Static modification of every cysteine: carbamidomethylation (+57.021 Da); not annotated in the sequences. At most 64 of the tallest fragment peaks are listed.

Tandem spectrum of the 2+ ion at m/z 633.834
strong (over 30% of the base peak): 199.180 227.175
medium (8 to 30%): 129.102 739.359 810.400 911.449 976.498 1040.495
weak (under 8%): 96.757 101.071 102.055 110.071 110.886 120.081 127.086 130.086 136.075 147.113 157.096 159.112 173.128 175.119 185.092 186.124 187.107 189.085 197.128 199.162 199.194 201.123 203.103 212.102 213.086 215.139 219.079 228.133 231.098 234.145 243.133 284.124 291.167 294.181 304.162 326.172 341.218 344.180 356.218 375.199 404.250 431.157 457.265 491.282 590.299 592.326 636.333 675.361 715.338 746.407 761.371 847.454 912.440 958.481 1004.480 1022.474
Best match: LIETAM(ox)TSLGSK
Conf.: secure
Calculated mass: 1265.6537 Da
Bond coverage: 10 of 11
Precursor neutral mass: 1265.653 Da
Fragment matches:
| m/z | ion |
|---|---|
| 102.055 | imm(E) |
| 129.102 | y1-H2O |
| 130.086 | y1-NH3 |
| 147.113 | y1 |
| 173.128 | internal SL-CO |
| 189.085 | internal TS |
| 199.180 | a2 |
| 201.123 | internal SL |
| 203.103 | internal ET-CO |
| 213.086 | internal ET-H2O |
| 215.139 | internal IE-CO |
| 219.079 | internal AM(ox) |
| 227.175 | b2 |
| 231.098 | internal ET |
| 234.145 | y2 |
| 243.133 | internal IE |
| 291.167 | y3 |
| 326.172 | internal IET-H2O |
| 344.180 | internal IET |
| 356.218 | b3 |
| 404.250 | y4 |
| 457.265 | b4 |
| 491.282 | y5 |
| 592.326 | y6 |
| 675.361 | y7-CH4SO |
| 739.359 | y7 |
| 746.407 | y8-CH4SO |
| 810.400 | y8 |
| 847.454 | y9-CH4SO |
| 911.449 | y9 |
| 958.481 | b9-H2O |
| 976.498 | b9 |
| 1022.474 | y10-H2O |
| 1040.495 | y10 |

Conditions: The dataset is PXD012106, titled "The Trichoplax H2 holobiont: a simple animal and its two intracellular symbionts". The biological source of the sample is Trichoplax sp. H2. Sample details: material: whole animals. Digestion enzyme: trypsin. Note that the data were acquired on Q Exactive with HCD fragmentation.